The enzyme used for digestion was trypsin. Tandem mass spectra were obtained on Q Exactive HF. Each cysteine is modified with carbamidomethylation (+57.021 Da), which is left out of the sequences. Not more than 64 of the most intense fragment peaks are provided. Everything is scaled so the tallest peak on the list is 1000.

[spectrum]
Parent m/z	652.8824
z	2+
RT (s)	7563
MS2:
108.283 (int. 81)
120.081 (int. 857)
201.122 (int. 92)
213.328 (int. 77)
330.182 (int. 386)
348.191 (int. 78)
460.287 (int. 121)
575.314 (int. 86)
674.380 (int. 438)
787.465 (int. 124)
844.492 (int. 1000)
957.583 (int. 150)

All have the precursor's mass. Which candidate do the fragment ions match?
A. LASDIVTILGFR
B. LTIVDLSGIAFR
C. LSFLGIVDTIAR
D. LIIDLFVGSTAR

Pick C, LSFLGIVDTIAR. Ion types: b and y; matched: 0 for A, 0 for B, 7 for C and 0 for D.

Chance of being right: 0.99
Fragment ions: 120.081 [imm. F], 201.122 [b2], 330.182 [b3-H2O], 348.191 [b3], 460.287 [y4], 575.314 [y5], 674.380 [y6], 787.465 [y7], 844.492 [y8]